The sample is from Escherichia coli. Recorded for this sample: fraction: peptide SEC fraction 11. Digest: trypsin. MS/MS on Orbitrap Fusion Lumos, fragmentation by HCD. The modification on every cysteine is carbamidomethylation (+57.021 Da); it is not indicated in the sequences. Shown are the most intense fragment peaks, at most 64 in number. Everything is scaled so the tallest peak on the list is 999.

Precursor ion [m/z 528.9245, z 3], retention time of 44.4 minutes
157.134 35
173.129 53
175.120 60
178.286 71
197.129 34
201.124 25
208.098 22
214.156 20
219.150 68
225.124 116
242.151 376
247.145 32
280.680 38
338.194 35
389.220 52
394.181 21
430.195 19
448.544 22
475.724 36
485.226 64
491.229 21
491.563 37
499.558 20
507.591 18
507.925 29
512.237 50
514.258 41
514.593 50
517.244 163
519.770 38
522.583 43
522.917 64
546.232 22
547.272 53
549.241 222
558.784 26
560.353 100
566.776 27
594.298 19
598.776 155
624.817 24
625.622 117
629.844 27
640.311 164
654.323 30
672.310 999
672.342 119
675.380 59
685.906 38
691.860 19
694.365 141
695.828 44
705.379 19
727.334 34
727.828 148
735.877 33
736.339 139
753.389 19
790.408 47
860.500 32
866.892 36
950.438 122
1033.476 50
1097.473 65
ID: IQFVM[Oxidation]CDDGSLKR - 99%
Error: +5.1 ppm | Bond coverage: 9 of 12 | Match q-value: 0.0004 | Source protein: Recombination-associated protein RdgC (rdgC, Q8XEA1) | Taxon: Escherichia coli | Order not shown by the fragments: G9-K12
Ions assigned: internal SL-CO 173.129 | y1 175.120 | internal SL 201.124 | a2 214.156 | internal FV-CO 219.150 | b2-NH3 225.124 | b2 242.151 | internal FV 247.145 | y5²⁺ 280.680 | y6²⁺ 338.194 | b3 389.220 | internal FVM[Oxidation] 394.181 | y11³⁺ 448.544 | y8²⁺ 475.724 | y12³⁺ 491.229 | y12³⁺ 13C 491.563 | precursor-CH4SO³⁺ 507.591 | precursor-CH4SO³⁺ 13C 507.925 | y9-CH4SO²⁺ 517.244 | precursor-H2O³⁺ 522.917 | y9²⁺ 549.241 | y5 560.353 | y10-CH4SO²⁺ 566.776 | y10²⁺ 598.776 | y11-CH4SO²⁺ 640.311 | y11²⁺ 672.310 | y6 675.380 | y12-H2O²⁺ 727.334 | y12-NH3²⁺ 727.828 | y12²⁺ 736.339 | y7 790.408 | y8 950.438 | y9-CH4SO 1033.476 | y9 1097.473